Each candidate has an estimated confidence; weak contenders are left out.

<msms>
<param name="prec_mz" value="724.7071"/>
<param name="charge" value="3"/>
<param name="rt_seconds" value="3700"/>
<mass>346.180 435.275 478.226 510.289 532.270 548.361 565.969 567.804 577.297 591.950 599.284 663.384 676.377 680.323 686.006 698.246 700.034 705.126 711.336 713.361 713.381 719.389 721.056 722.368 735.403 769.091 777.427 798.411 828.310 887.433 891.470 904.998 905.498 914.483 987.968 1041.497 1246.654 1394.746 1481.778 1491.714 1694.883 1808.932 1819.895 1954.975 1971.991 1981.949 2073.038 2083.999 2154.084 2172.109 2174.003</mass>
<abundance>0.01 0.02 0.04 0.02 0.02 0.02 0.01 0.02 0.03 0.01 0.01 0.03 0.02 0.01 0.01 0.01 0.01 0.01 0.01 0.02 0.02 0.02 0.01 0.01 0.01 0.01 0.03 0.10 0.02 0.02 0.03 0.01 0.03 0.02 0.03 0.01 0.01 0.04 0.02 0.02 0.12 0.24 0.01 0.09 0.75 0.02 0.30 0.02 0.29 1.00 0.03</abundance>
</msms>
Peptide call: VTYNVNSFIDKNNDLLFR
Conf.: 0.99
Organism: Bos taurus
Residues the ladder does not order: F8-I9, L16-R18
Peak annotations: 346.180 b_3-H2O, 435.275 y_3, 478.226 b_4, 510.289 y_8^2, 548.361 y_4, 567.804 y_9^2, 577.297 b_5, 663.384 y_5, 777.427 y_6, 798.411 y_13^2, 891.470 y_7, 1394.746 y_11, 1481.778 y_12, 1491.714 b_13-H2O, 1694.883 y_14, 1808.932 y_15, 1954.975 y_16-NH3, 1971.991 y_16, 2073.038 y_17, 2172.109 p

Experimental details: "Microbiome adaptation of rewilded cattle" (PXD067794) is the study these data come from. The sample is from Bos taurus. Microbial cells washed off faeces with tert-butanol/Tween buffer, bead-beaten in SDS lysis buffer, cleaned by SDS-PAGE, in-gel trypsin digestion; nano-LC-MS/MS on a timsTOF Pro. Recorded for this sample: material: feces; setting: rewilded free-ranging herd, forest and coastal foraging; extract: microbial cell protein, in-gel tryptic digest. The enzyme used for digestion was trypsin. The measurements were made on timsTOF Pro.